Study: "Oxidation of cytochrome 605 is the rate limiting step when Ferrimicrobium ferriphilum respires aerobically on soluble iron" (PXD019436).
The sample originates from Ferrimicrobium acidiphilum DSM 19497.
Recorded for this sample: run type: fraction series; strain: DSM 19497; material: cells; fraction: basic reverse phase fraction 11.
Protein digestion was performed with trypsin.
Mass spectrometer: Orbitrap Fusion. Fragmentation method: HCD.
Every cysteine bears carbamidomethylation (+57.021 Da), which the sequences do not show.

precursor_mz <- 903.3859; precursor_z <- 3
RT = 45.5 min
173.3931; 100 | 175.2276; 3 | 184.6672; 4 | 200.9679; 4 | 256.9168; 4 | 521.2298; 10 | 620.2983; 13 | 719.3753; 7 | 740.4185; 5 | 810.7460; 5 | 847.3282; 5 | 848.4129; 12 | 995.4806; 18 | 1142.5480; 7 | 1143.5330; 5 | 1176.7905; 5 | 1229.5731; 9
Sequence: MN(deam)QQTQDWEESTSFFEVVCWR [toss-up, 55%]; MNQQ(deam)TQDWEESTSFFEVVCWR [long shot, 10%]; MNQQTQ(deam)DWEESTSFFEVVCWR [long shot, 10%]; MNQ(deam)QTQDWEESTSFFEVVCWR [long shot, 10%]
Source protein: Single-stranded DNA-binding protein (ssb, A0A0D8FW67); Taxon: Ferrimicrobium acidiphilum; Neutral mass: 2707.136 Da
Assigned peaks (first sequence): 521.2298 [y3+], 620.2983 [y4+], 719.3753 [y5+], 847.3282 [b7+], 848.4129 [y6+], 995.4806 [y7+], 1142.5480 [y8+], 1229.5731 [y9+]